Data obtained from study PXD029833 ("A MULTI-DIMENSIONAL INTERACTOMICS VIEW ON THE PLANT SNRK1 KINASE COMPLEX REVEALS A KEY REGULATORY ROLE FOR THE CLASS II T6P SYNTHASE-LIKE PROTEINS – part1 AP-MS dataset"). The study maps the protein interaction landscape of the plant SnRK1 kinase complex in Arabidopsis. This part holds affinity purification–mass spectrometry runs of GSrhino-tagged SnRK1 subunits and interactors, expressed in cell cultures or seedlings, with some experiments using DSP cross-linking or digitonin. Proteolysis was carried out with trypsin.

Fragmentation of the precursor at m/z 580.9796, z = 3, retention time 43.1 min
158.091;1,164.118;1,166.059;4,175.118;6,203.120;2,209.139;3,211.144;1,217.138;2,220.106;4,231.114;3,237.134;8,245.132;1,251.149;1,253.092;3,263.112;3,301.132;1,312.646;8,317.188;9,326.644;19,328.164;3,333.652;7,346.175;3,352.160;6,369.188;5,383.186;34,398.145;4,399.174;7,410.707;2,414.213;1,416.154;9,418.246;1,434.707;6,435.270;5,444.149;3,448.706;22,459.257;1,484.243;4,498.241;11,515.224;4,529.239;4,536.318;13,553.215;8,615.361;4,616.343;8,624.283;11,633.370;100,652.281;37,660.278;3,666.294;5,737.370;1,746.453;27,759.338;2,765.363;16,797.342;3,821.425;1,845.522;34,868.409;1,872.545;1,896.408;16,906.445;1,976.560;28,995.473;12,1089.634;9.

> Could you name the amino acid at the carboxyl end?
Arginine [R].

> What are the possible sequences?
VHDYHLMVLPTFLR [very high, 99%]

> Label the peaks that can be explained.
y1 175.12
y3 435.27
y4 536.32
y5 633.37
y5^2 317.19
y6 746.45
y7 845.52
y8 976.56
y13^2 821.43
b2 237.13
b3 352.16
b4 515.22
b5 652.28
b5^2 326.64
b6 765.36
b6^2 383.19
b7 896.41
b7^2 448.71
b8 995.47
b8^2 498.24
y1-NH3 158.09
y3-NH3 418.25
y5-H2O 615.36
y5-NH3 616.34
a2 209.14
a5 624.28
a6 737.37
a7 868.41
int MV-CO 203.12
int LP 211.14
int LM-CO 217.14
int MV 231.11
int LM 245.13
int HL 251.15
int HD 253.09
int PTF-H2O 328.16
int PTF 346.18
int YHL 414.21
int HDY 416.15
int LPTF 459.26
int DYHL 529.24
int HDYH 553.22

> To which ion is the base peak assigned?
Ion y5 is the peak at m/z 633.370: the last 5 residues (PTFLR), charge 1+.

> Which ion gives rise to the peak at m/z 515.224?
That peak, m/z 515.224, is b4: the first 4 residues (VHDY), charge 1+.

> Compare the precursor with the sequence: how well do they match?
The theoretical m/z is 580.9800, which gives an error of -0.7 ppm.